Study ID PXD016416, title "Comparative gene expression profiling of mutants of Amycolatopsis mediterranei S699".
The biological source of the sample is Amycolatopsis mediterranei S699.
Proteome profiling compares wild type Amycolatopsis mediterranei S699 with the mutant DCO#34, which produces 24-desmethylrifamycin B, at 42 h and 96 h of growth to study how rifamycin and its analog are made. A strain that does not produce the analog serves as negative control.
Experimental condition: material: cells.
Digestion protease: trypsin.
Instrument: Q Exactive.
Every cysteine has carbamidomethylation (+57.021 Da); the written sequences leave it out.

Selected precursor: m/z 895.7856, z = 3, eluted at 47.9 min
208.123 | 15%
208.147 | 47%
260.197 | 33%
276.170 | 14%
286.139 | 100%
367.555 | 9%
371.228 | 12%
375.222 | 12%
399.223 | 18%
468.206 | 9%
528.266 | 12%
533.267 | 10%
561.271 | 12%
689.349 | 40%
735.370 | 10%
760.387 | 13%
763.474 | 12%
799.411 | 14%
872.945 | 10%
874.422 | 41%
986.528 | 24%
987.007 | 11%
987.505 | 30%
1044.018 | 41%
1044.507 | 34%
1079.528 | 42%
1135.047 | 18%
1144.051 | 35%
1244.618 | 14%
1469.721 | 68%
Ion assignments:
260.197: y2
276.170: internal FK
286.139: b3
371.228: a4
375.222: y3
399.223: b4
528.266: b5
689.349: y7
735.370: y15²⁺
760.387: y8
799.411: y16²⁺
872.945: y17²⁺
874.422: y9
986.528: y20²⁺
987.505: y10
1044.018: y21²⁺
1079.528: y22²⁺
1135.047: y23-H2O²⁺
1144.051: y23²⁺
1244.618: y13
1469.721: y15
Putative peptide: GDLLEAN[+0.9840]GGIFKPQGEAINAGAADDIK, medium, 80%
Measured neutral mass: 2684.335 Da